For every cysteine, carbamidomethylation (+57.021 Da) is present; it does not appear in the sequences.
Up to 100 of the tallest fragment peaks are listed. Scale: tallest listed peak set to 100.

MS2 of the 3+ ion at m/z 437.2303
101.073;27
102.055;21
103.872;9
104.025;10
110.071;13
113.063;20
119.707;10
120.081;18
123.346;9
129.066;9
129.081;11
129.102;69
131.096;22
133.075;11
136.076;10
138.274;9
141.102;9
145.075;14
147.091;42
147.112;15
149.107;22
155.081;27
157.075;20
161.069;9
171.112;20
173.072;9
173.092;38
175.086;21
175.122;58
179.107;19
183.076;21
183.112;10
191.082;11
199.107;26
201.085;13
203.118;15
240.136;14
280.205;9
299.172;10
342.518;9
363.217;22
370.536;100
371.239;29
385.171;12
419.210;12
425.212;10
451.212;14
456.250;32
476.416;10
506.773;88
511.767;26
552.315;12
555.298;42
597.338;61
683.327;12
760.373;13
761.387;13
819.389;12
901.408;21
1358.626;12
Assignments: 175.122 -> y1 +R | 371.239 -> y3 +PV | 597.338 -> y5 +PE | 299.172 -> y5++ | 363.217 -> y6++ +K | 456.250 -> y8++ +GE | 506.773 -> y9++ +T | 555.298 -> y10++ +P | 370.536 -> y10+++ | 201.085 -> b2 +EA | 183.076 -> b2-H2O | 102.055 -> a1 | 173.092 -> a2 | 385.171 -> PTGE internal
Call: EAPTGEKPEPVR
Est. probability: 0.99
Monoisotopic mass: 1308.6674 Da
Mass error: +1.3 ppm
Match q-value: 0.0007
Precursor neutral mass: 1308.669 Da

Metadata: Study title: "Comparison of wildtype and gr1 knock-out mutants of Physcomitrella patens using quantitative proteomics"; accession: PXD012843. The sample is from Physcomitrium patens. The study asks how loss of the plastid/mitochondrial glutathione reductase GR1 affects the moss proteome and redox balance. Wild-type background (redox sensor line) and gr1 knockout protonema were metabolically labelled with 15N and mixed, under low light or after 1 h of high light, with one label swap per light condition. Sample conditions: material: protonema; treatment: high light; time: 1 h; mixed genotypes: wild type background (plastid roGFP2 sensor line) and gr1 knockout. The protease here was trypsin. Note that the data were acquired on Q Exactive with HCD fragmentation.